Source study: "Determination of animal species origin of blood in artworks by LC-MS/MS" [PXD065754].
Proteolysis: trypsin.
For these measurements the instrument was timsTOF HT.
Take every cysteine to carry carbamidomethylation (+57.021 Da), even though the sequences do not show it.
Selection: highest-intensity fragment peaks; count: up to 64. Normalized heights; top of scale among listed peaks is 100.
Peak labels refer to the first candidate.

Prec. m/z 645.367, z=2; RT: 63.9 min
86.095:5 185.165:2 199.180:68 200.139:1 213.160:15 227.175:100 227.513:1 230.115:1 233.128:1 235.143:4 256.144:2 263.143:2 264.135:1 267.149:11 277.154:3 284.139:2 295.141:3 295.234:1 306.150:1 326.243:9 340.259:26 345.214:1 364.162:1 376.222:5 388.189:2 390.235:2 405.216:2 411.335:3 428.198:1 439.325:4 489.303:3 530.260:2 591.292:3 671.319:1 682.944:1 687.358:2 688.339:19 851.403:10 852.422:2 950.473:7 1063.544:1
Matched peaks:
591.292  y4
688.339  y5
851.403  y6
950.473  y7
1063.544  y8
227.175  b2
340.259  b3
439.325  b4
671.319  y5-NH3
199.180  a2
411.335  a4
185.165  internal IV-CO
213.160  internal IV
256.144  internal PW-CO
284.139  internal PW
326.243  internal LIV
376.222  internal IVY
489.303  internal LIVY
86.095  imm L/I
Suggested sequence: LLIVYPWTQ[Deamidated]R
Conf.: 95%
Chemical formula: C63H96N14O15; Calculated mass: 1288.7180 Da; Share of listed intensity explained: 86%; Cleavages seen: 5 of 9; Observed mass: 1288.719 Da; Order taken from the database: W7-R10